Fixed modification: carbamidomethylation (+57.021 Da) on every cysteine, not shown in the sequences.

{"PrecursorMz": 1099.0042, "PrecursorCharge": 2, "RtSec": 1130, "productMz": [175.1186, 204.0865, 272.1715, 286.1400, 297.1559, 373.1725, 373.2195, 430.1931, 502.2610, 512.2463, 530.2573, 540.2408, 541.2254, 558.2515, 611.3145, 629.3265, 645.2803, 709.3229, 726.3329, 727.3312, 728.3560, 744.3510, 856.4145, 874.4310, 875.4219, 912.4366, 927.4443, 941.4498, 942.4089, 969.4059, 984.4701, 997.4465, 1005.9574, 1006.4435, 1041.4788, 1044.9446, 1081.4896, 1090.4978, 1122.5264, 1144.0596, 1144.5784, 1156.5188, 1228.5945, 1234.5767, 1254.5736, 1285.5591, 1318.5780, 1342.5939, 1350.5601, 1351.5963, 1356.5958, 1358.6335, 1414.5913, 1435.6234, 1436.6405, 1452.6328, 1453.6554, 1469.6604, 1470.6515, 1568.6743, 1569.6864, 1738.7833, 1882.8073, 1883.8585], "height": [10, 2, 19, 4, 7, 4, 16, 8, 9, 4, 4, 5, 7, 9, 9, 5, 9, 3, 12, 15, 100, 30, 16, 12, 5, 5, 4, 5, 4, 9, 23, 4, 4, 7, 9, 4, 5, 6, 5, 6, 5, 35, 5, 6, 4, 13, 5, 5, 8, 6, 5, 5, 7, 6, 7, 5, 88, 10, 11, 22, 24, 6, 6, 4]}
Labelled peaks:
175.1186	y(1) +R
272.1715	y(2) +P
373.2195	y(3) +T
502.2610	y(4) +E
728.3560	y(6) +PE
856.4145	y(7) +Q
927.4443	y(8) +A
984.4701	y(9) +G
1156.5188	y(11) +GD
1285.5591	y(12) +E
1356.5958	y(13) +A
1453.6554	y(14) +P
727.3312	y(14)++
1568.6743	y(15) +D
629.3265	b(6)
744.3510	b(7) +D
912.4366	b(9) +PA
1041.4788	b(10) +E
1469.6604	b(15)
1435.6234	y(14)-H2O
1436.6405	y(14)-NH3
611.3145	b(6)-H2O
726.3329	b(7)-H2O
512.2463	b(10)-H2O++
1081.4896	b(11)-NH3
1452.6328	b(15)-NH3
1090.4978	precursor-NH3++
297.1559	int AQP
1470.6515	b(15) M+1
1569.6864	y(15) M+1
Rank 1: [+42.0106]-VSQGSKDPAEGDGAQPEETPR
ID confidence: 80%
Other contenders: VSQGSK[+42.0106]DPAEGDGAQPEETPR (prob. 15%)
Protein match: Neutral alpha-glucosidase AB (GANAB, Q14697)

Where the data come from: Origin (species): Homo sapiens. Sample details: run type: fraction series; strain: Jurkat; material: cell lysate; extract: ubiquitinated peptides (COFRADIC enrichment); method: Q Exactive. The protease used was trypsin. Fragmentation technique: HCD.